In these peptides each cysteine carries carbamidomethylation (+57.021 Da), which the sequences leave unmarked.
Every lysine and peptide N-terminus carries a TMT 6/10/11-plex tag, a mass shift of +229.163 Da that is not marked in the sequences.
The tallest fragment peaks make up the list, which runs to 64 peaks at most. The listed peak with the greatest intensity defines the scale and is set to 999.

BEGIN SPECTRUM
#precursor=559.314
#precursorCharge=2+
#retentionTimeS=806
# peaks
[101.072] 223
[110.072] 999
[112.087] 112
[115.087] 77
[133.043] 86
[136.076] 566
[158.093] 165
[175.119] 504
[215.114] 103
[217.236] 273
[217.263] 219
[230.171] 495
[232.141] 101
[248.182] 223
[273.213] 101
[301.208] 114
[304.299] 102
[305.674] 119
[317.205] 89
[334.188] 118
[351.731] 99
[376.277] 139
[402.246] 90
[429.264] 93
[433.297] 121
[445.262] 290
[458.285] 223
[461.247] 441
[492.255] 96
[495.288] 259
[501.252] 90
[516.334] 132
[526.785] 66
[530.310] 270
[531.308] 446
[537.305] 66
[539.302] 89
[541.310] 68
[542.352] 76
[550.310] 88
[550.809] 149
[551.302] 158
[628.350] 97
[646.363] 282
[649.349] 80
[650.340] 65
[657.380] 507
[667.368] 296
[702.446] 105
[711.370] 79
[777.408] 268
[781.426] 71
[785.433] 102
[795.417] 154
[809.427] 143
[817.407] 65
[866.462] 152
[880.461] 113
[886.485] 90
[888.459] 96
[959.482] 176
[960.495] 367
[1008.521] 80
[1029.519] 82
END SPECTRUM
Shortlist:
1. AQLDQTGR - almost certain
Mods: only the fixed ones | Monoisotopic mass: 1116.6090 Da | Cleavages seen: 7 of 7 | From protein: Transducin beta-like protein 3 (Tbl3, Q5U2W5) | Location: 30-37 | Taxon: Rattus norvegicus
Annotated peaks: imm(Q) (101.072), imm(R-17) (112.087), y1-17 (158.093), y1 (175.119), y2-17 (215.114), tag ion (230.171), y2 (232.141), a1 (273.213), b1 (301.208), b2 (429.264), y4 (461.247), b3 (542.352), parent-18^2 (550.310), parent-17^2 (550.809), b4 (657.380), b5 (785.433), y7 (817.407), b6 (886.485)

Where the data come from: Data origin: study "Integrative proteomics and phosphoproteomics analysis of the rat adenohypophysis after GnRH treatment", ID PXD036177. Biological source: Rattus norvegicus. The digestion used trypsin. The peptide ions were fragmented by HCD; the mass spectrometer was Q Exactive HF.